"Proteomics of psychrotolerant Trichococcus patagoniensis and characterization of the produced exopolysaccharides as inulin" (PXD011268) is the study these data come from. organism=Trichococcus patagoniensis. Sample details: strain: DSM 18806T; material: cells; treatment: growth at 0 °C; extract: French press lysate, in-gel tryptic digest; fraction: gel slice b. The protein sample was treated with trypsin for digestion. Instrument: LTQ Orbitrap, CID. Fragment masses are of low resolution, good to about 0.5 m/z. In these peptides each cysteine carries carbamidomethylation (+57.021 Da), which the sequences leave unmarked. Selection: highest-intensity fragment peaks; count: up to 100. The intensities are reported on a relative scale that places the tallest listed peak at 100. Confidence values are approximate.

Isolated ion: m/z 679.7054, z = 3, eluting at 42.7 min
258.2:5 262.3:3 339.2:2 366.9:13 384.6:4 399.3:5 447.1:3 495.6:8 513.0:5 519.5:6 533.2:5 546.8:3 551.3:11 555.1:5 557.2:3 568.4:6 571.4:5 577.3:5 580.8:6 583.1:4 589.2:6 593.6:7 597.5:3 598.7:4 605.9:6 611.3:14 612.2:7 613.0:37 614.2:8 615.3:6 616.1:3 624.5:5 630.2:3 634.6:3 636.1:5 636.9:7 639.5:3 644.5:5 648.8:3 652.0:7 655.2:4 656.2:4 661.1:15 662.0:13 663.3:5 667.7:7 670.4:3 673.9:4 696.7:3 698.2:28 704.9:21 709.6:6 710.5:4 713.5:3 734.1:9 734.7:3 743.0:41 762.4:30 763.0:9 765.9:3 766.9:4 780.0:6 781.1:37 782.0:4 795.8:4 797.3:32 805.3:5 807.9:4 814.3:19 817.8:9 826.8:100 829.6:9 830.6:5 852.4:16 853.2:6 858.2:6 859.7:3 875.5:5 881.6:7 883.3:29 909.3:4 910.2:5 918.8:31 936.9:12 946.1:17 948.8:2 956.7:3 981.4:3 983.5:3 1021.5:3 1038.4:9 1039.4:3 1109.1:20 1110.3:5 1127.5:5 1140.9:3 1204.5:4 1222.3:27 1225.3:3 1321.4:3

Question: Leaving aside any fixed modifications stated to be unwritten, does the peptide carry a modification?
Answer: No modification to report.

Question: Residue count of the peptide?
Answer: Residues: 18.

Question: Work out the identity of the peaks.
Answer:
| m/z | ion |
|---|---|
| 551.3 | y(4)+ |
| 698.2 | y(5)+ +F |
| 797.3 | y(6)+ +V |
| 981.4 | y(8)+ +AI |
| 704.9 | y(12)++ |
| 762.4 | y(13)++ +D |
| 826.8 | y(14)++ +E |
| 883.3 | y(15)++ +I |
| 918.8 | y(16)++ +A |
| 613.0 | y(16)+++ |
| 1127.5 | b(11)+ |
| 946.1 | b(17)++ |
| 611.3 | b(6)-H2O+ |
| 1038.4 | b(10)-H2O+ |
| 936.9 | b(17)-H2O++ |
| 817.8 | b(15)++ or y(14)-H2O++ |
| 612.2 | b(6)-H2O+ isotope |
| 1039.4 | b(10)-H2O+ isotope |

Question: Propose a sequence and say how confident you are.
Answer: EAAIEDVKAEAIVFFKEK
Conf.: confident, 99%

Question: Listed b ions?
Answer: b11 and b17.